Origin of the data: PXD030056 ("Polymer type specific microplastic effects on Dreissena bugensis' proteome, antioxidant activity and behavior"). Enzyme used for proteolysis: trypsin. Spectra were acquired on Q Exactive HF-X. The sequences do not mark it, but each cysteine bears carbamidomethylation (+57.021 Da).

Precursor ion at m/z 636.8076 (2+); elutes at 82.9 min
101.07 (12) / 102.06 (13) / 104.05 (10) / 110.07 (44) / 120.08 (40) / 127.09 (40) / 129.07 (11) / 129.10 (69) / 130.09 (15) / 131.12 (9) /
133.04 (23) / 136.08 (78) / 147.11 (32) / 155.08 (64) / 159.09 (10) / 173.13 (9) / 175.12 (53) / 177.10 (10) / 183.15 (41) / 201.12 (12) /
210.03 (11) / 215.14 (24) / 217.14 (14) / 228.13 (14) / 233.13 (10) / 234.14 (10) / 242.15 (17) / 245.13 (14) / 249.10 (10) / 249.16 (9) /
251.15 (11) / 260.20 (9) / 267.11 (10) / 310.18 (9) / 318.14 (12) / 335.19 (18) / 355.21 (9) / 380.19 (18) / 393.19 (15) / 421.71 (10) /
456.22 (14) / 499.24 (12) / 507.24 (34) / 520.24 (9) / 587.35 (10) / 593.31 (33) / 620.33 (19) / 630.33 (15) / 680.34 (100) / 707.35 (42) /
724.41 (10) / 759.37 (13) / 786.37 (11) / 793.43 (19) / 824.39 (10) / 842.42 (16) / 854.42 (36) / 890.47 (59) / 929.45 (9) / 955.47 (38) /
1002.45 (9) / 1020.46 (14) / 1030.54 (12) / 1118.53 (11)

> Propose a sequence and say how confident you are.
GPYTFSIGDTSK
How sure: firm
Competing matches: n/a

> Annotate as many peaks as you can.
120.08 = immonium F, 127.09 = a2, 129.10 = y1-H2O, 130.09 = y1-NH3, 136.08 = immonium Y, 147.11 = y1, 155.08 = b2, 234.14 = y2, 318.14 = b3, 335.19 = y3, 507.24 = y5, 620.33 = y6, 707.35 = y7, 854.42 = y8, 955.47 = y9, 1118.53 = y10

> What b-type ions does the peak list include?
b2 and b3.

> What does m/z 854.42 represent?
The ion y8 accounts for m/z 854.42: the last 8 residues (FSIGDTSK), charge 1+.

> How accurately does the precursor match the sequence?
The error is -2.1 ppm relative to the theoretical m/z of 636.8090.